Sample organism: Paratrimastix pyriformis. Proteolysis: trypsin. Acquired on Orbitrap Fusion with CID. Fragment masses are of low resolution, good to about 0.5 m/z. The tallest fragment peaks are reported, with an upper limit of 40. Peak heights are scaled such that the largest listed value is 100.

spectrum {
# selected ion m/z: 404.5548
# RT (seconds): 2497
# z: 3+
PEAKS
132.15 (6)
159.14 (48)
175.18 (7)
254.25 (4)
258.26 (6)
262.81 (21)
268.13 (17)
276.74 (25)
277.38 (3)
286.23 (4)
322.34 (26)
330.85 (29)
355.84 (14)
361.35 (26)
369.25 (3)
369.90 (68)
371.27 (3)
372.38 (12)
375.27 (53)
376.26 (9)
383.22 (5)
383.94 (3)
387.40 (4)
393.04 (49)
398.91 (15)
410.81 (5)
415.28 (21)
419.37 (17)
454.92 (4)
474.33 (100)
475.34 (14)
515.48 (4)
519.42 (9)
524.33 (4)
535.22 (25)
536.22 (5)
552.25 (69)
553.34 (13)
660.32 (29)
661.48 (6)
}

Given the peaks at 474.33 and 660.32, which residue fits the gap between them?
For a gap of 185.99, the match is tryptophan (W), with residue mass 186.08.

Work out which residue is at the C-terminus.
R = arginine.

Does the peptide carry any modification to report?
Yes. The peptide carries the following: a TMT 6/10/11-plex tag on the N-terminus.

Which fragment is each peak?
{"imm. W": 159.14, "y1": 175.18, "b3++": 276.74, "y2-H2O": 286.23, "y5++": 330.85, "b4++": 369.90, "y3": 375.27, "y3 isotope": 376.26, "prec-H2O+++": 398.91, "b2": 415.28, "b5++": 419.37, "b6++": 454.92, "y4": 474.33, "y4 isotope": 475.34, "b7++": 519.42, "a3": 524.33, "b3": 552.25, "b3 isotope": 553.34, "y5": 660.32, "y5 isotope": 661.48}

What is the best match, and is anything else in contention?
[+229.1629]-ANHWVAER
Estimated probability: 99%
Alternatives: nothing close

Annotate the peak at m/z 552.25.
The ion b3 gives the peak at m/z 552.25; it corresponds to the first 3 residues (ANH), charge 1+.

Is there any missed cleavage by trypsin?
None.